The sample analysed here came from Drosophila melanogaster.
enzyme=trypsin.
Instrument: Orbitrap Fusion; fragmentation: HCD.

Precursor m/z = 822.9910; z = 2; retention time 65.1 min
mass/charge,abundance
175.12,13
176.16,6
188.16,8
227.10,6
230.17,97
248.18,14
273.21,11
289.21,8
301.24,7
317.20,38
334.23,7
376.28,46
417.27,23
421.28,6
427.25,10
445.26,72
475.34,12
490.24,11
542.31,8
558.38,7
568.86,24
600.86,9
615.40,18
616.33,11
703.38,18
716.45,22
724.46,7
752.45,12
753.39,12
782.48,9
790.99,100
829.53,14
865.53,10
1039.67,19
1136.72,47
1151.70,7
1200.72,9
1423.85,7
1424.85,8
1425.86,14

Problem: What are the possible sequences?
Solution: [TMT6plex]-SQPPLLTGM[Oxidation]VK[TMT6plex] (99%)

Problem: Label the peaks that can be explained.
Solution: 230.17 (intact tag) | 289.21 (a1) | 317.20 (b1) | 376.28 (y1) | 417.27 (a2) | 421.28 (int PPLL) | 427.25 (b2-H2O) | 445.26 (b2) | 475.34 (y2) | 542.31 (b3) | 558.38 (y3-CH4SO) | 568.86 (y9-CH4SO++) | 600.86 (y9++) | 615.40 (y4-CH4SO) | 716.45 (y5-CH4SO) | 724.46 (a5) | 752.45 (b5) | 790.99 (precursor-CH4SO++) | 829.53 (y6-CH4SO) | 865.53 (b6) | 1039.67 (y8-CH4SO) | 1136.72 (y9-CH4SO) | 1200.72 (y9)

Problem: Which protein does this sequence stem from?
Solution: Trehalase (Treh, Q9W2M2), residues 247 to 257 (not unique: other genes encoding it, 1).

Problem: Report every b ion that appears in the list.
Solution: b1, b2, b3, b5 and b6.